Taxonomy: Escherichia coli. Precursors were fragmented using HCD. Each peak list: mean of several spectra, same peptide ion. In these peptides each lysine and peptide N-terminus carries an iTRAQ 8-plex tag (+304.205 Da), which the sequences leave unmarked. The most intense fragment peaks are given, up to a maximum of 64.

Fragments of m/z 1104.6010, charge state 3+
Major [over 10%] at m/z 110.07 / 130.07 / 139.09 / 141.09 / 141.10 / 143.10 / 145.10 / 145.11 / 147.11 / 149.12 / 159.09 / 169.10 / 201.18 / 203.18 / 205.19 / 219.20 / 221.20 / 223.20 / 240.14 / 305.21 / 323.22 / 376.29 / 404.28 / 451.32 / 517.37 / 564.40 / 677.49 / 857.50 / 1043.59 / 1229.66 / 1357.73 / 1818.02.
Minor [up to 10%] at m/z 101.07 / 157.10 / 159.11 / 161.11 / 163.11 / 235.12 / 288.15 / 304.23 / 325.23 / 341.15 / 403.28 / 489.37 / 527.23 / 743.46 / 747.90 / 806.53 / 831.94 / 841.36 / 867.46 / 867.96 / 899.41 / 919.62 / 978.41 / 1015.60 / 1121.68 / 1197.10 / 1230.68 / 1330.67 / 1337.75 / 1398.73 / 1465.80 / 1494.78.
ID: VLPENWWQHPAALGATDSDIEIIK (0.99)
Modified residues: only the fixed ones; Theoretical neutral mass: 3310.7811 Da; Share of listed intensity explained: 68%; Protein match: Isochorismatase family protein YecD (yecD, P0ADI7); Location: 78-101; Protein's organism: Escherichia coli; Stretches of unproven order: P3-E4, P10-A11, G14-A15, T16-D17, S18-D19
Ion assignments: 451.32 -> y1, 564.40 -> y2, 677.49 -> y3, 806.53 -> y4, 919.62 -> y5, 1121.68 -> y7, 1337.75 -> y9, 1465.80 -> y11, 1818.02 -> y15, 404.28 -> b1, 517.37 -> b2, 743.46 -> b4, 857.50 -> b5, 1043.59 -> b6, 1229.66 -> b7, 1357.73 -> b8, 1494.78 -> b9, 747.90 -> b9++, 831.94 -> b11++, 867.46 -> b12++, 1197.10 -> b19++, 376.29 -> a1, 489.37 -> a2, 1015.60 -> a6, 141.10 -> internal-PA-CO, 169.10 -> internal-PA, 235.12 -> internal-HP, 240.14 -> internal-PAA, 341.15 -> internal-PEN, 527.23 -> internal-PENW, 841.36 -> internal-PENWWQ, 101.07 -> imm Q, 110.07 -> imm H, 159.09 -> imm W, 305.21 -> whole tag, 867.96 -> b12++ isotope, 1230.68 -> b7 isotope